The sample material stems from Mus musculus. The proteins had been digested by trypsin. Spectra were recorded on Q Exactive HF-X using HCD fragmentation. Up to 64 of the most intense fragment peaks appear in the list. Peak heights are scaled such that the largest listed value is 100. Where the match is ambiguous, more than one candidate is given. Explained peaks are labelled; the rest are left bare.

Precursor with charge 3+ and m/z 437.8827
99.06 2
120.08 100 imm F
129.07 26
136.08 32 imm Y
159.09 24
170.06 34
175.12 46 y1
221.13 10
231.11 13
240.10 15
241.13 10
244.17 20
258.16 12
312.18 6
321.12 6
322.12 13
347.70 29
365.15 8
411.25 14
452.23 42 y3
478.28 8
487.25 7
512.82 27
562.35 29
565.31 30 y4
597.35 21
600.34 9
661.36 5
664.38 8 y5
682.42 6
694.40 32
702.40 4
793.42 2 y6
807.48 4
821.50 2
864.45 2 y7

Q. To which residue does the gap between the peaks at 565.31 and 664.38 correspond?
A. Subtraction gives 99.07, which matches the residue mass of valine (V) (99.07).

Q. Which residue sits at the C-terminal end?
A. Arginine (R)

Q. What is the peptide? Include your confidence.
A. AFNDAEVLYNR, 99%
Likely interfering peptide: EQFTLPSVVHR, charge 3, m/z 438.24; its peaks: y2 at 312.18; y3 at 411.25; y5 at 597.35; y6 at 694.40; y7 at 807.48